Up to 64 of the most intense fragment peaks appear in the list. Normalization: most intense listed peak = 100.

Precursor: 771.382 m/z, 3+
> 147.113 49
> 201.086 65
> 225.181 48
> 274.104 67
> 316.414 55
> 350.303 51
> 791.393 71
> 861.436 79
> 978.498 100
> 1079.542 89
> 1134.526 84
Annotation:
mz,ion
147.11,y1+
978.50,y8+
1079.54,y9+
274.10,b2+
791.39,b6+
1134.53,b9+
Peptide call: [+57.0215]-SEFKLELDDVTSNM[+15.9949]EQIIK (30%); or SE[+57.0215]FKLELDDVTSNM[+15.9949]EQIIK (5%)
The doubt is over which residue is modified.

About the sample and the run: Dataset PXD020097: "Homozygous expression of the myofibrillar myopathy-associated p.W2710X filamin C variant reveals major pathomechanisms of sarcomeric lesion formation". The sample originates from Mus musculus. The study examines homozygous knock-in mice carrying the myofibrillar myopathy-associated filamin C p.W2711X truncation to uncover mechanisms of sarcomeric lesion formation. Type I and type II fibers were laser-microdissected from soleus muscle of homozygous and wild-type mice and compared by label-free spectral-counting proteomics. Conditions of this sample: material: soleus muscle fiber sarcoplasm, laser-microdissected; extract: tryptic digest. Protease used: trypsin. Acquisition instrument: Q Exactive.